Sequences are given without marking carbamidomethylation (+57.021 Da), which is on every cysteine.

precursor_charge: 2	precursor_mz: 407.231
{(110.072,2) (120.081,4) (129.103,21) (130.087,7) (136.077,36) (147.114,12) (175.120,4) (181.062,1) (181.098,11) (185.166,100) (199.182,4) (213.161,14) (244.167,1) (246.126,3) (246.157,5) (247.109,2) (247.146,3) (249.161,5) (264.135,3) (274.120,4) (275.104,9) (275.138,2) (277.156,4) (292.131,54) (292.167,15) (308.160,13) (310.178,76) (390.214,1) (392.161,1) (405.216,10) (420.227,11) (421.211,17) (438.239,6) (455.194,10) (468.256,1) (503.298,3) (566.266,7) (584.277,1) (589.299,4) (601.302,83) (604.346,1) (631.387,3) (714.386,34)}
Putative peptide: VLYQYK - very strong
Chemical formula: C40H60N8O10
Theoretical neutral mass: 812.4432 Da
Matched intensity: 85%
Cleavages seen: 5 of 5
Source protein: Importin-7 (IPO7, O95373)
Protein positions: 307-312
Taxon: Homo sapiens
Measured neutral mass: 812.447 Da
Order not fixed by the main ion series: none
Assigned peaks:
ion	m/z
y1-H2O	129.10
y1-NH3	130.09
Imm-Y	136.08
y1	147.11
a2	185.17
b2	213.16
int(LY-CO)	249.16
int(YQ-CO)	264.14
int(LY)	277.16
int(YQ)	292.13
y2-H2O	292.17
y2	310.18
int(LYQ)	405.22
y3-H2O	420.23
y3-NH3	421.21
y3	438.24
int(YQY)	455.19
y4-NH3	584.28
y4	601.30
y5	714.39

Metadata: Material from Homo sapiens was analysed. Digestion protease: trypsin. These are HCD spectra.